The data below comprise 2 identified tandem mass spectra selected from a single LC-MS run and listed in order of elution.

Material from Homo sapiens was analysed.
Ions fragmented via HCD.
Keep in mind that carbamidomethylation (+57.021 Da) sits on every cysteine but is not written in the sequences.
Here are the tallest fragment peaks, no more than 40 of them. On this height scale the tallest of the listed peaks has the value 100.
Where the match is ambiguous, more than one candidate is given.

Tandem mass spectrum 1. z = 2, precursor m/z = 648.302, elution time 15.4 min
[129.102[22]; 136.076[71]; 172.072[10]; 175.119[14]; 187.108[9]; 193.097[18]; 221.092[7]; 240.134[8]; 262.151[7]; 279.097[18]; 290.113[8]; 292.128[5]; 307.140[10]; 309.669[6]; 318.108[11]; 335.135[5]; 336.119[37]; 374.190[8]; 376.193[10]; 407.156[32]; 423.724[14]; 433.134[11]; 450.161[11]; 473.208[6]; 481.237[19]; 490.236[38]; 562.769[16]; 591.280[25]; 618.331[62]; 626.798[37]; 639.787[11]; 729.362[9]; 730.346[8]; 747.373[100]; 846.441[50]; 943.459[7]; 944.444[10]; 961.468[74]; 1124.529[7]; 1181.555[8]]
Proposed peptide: [Carbamyl]-AGYDVEKNNSR
Estimated confidence: 99%
Modifications: carbamylation on the N-terminus; Residues whose order the peaks leave open: none
Marked peaks: 136.076 -> immonium Y, 172.072 -> b2, 175.119 -> y1, 193.097 -> internal GY-CO, 221.092 -> internal GY, 262.151 -> y2, 279.097 -> internal YD, 307.140 -> a3, 309.669 -> y5++, 335.135 -> b3, 336.119 -> internal GYD, 374.190 -> y6++, 376.193 -> y3, 423.724 -> y7++, 450.161 -> b4, 473.208 -> y4-NH3, 481.237 -> y8++, 490.236 -> y4, 562.769 -> y9++, 591.280 -> y10++, 618.331 -> y5, 639.787 -> p-NH3++, 729.362 -> y6-H2O, 730.346 -> y6-NH3, 747.373 -> y6, 846.441 -> y7, 943.459 -> y8-H2O, 944.444 -> y8-NH3, 961.468 -> y8, 1124.529 -> y9, 1181.555 -> y10

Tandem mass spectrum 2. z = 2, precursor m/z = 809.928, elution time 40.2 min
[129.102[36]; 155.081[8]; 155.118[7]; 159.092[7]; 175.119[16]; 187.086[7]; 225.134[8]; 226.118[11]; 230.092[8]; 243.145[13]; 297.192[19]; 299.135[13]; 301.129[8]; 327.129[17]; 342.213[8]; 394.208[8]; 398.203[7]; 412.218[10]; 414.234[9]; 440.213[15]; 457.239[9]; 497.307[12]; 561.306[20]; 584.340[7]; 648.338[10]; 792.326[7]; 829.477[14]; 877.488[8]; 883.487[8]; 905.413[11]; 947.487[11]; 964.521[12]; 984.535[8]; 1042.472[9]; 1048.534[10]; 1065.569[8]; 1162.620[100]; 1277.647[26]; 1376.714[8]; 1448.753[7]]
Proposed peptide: [Carbamyl]-KAVDPTSGQLYGLAR
Estimated confidence: 99%
Modifications: carbamylation on the N-terminus; Residues whose order the peaks leave open: K1-A2, G8-A14
Marked peaks: 175.119 -> y1, 225.134 -> b2-H2O, 226.118 -> b2-NH3, 243.145 -> b2, 342.213 -> b3, 440.213 -> b4-NH3, 457.239 -> b4, 877.488 -> y8, 947.487 -> y9-NH3, 964.521 -> y9, 1048.534 -> y10-NH3, 1065.569 -> y10, 1162.620 -> y11, 1277.647 -> y12, 1376.714 -> y13